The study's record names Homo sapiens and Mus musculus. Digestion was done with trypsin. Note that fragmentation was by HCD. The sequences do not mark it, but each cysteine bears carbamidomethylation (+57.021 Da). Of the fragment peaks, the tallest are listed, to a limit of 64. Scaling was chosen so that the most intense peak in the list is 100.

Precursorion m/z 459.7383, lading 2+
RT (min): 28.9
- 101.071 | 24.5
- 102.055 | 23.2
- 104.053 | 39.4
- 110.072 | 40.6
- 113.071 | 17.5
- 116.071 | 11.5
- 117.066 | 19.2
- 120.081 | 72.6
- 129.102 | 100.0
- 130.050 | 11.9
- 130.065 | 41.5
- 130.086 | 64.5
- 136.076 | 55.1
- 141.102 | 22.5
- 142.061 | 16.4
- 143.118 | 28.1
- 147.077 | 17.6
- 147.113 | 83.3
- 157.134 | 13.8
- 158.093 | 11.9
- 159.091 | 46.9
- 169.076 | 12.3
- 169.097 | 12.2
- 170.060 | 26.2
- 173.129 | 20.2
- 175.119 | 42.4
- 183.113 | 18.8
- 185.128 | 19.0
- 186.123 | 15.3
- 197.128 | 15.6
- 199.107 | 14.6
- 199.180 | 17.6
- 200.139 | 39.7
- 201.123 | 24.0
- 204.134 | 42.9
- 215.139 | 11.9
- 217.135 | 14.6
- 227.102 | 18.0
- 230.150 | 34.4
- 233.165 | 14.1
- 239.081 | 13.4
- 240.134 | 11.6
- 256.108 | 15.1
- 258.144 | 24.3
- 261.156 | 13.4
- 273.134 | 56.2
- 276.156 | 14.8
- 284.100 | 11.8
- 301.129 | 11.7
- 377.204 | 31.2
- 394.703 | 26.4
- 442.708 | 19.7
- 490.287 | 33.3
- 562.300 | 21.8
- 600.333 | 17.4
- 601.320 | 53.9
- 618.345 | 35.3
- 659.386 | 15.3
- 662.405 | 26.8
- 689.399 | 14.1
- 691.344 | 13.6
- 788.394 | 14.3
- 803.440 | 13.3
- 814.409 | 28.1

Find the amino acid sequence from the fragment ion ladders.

With a charge of 2+, the precursor at m/z 459.7383 amounts to 917.462 Da as a neutral molecule.

We read the y series from the C-terminus, starting from water plus a proton (19.018):
y1 147.113: +128.095 = K
y2 276.156: +129.043 = E
y3 377.204: +101.048 = T
y4 490.287: +113.083 = L/I
y5 618.345: +128.058 = Q
Interval from the last y ion to the full peptide (MH+): 300.12 = a mass that would fit H + Y, or N + W

Combined: {300.12}QLTEK. These steps give only the mass of each gap. Leu and Ile weigh the same, so both are written L.

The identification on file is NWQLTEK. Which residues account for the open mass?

300.12: NW, 300.122 by calculation
Whole peptide: calculated 917.461 Da, measured 917.462.

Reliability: 98%
Fragment matches: 101.07: Q immonium, 102.06: E immonium, 129.10: y1-H2O+, 130.09: y1-NH3+, 147.11: y1+, 159.09: W immonium, 258.14: y2-H2O+, 273.13: a2+, 276.16: y2+, 284.10: b2-NH3+, 301.13: b2+, 377.20: y3+, 490.29: y4+, 600.33: y5-H2O+, 601.32: y5-NH3+, 618.35: y5+